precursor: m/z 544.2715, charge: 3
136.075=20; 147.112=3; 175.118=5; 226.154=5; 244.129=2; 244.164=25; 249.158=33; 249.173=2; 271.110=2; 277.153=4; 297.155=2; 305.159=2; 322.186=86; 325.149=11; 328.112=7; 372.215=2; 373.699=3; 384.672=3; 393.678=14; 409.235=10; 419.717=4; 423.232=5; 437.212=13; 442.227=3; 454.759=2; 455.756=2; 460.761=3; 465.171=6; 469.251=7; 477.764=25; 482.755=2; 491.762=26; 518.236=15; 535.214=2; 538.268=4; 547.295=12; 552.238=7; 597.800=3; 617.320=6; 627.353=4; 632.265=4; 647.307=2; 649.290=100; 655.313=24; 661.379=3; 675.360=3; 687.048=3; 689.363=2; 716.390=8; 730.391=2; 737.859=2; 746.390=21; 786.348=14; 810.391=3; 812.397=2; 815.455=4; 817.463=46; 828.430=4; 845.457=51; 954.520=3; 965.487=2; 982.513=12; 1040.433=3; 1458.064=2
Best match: RKFDAAGVHPDDFR
Confidence: 0.99
Other possibilities: none close
Theoretical neutral mass: 1629.8012 Da | Error: -5.2 ppm | Share of listed intensity explained: 70% | Cleavages seen: 10 of 13 | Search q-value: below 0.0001 | Observed mass: 1629.793 Da | Order not fixed by the main ion series: K2-D4
Peak identities:
136.075=20 "none"; 147.112=3 "none"; 175.118=5 "y1"; 226.154=5 "none"; 244.129=2 "none"; 244.164=25 "none"; 249.158=33 "none"; 249.173=2 "none"; 271.110=2 "none"; 277.153=4 "none"; 297.155=2 "none"; 305.159=2 "y2-NH3"; 322.186=86 "y2"; 325.149=11 "y5++"; 328.112=7 "int. PDD"; 372.215=2 "none"; 373.699=3 "b7++"; 384.672=3 "y6-H2O++"; 393.678=14 "y6++"; 409.235=10 "none"; 419.717=4 "none"; 423.232=5 "b8++"; 437.212=13 "y3"; 442.227=3 "none"; 454.759=2 "none"; 455.756=2 "none"; 460.761=3 "none"; 465.171=6 "int. HPDD"; 469.251=7 "none"; 477.764=25 "none"; 482.755=2 "b9-H2O++"; 491.762=26 "b9++"; 518.236=15 "none"; 535.214=2 "y4-NH3"; 538.268=4 "parent-H2O+++"; 547.295=12 "b4"; 552.238=7 "y4"; 597.800=3 "b11++"; 617.320=6 "none"; 627.353=4 "none"; 632.265=4 "y5-NH3"; 647.307=2 "none"; 649.290=100 "y5"; 655.313=24 "b12++"; 661.379=3 "none"; 675.360=3 "none"; 687.048=3 "none"; 689.363=2 "b6"; 716.390=8 "none"; 730.391=2 "none"; 737.859=2 "y13++"; 746.390=21 "b7"; 786.348=14 "y6"; 810.391=3 "none"; 812.397=2 "none"; 815.455=4 "none"; 817.463=46 "a8"; 828.430=4 "b8-NH3"; 845.457=51 "b8"; 954.520=3 "a9"; 965.487=2 "b9-NH3"; 982.513=12 "b9"; 1040.433=3 "none"; 1458.064=2 "none"

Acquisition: Digested with trypsin. Fragment spectra were generated by HCD and measured on Orbitrap Fusion Lumos.